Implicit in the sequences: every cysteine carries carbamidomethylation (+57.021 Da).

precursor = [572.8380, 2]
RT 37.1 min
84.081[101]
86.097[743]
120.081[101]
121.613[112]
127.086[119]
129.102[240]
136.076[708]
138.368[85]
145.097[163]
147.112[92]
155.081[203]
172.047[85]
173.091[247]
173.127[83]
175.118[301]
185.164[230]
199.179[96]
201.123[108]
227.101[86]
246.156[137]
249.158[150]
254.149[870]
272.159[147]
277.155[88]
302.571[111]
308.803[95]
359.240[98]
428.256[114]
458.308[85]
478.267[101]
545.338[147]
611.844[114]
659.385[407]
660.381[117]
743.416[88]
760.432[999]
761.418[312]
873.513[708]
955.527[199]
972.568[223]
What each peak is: y_1 +R (175.118), y_2 +A (246.156), y_3 +I (359.240), y_4 +V (458.308), y_5 +S (545.338), y_6 +N (659.385), y_7 +T (760.432), y_8 +L (873.513), y_9 +V (972.568), b_2 +AT (173.091), b_3 +V (272.159), y_7-17 (743.416), y_8-18(2+) (428.256), b_2-18 (155.081), b_3-18 (254.149), a_2 (145.097), int TV-28 (173.127), int TV (201.123), imm L/I (86.097)
Ranking:
1. ATVLTNSVIAR 0.99
Modified residues: none; Molecular formula: C49H89N15O16; Precursor error: +0.2 ppm; Protein: Glucose-methanol-choline oxidoreductase N-terminal domain-containing protein (ASPBRDRAFT_37016, A0A1L9V1G5); Protein positions: 207-217; Neutral mass: 1143.661 Da; Order not fixed by the main ion series: A1-T2

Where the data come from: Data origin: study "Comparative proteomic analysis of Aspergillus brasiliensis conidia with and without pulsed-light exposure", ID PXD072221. Origin (species): Aspergillus brasiliensis CBS 101740. Recorded for this sample: strain: CBS 101740; material: conidia; treatment: untreated control; dose: 0 J/cm2. The protein sample was treated with trypsin for digestion. For these measurements the instrument was Q Exactive HF.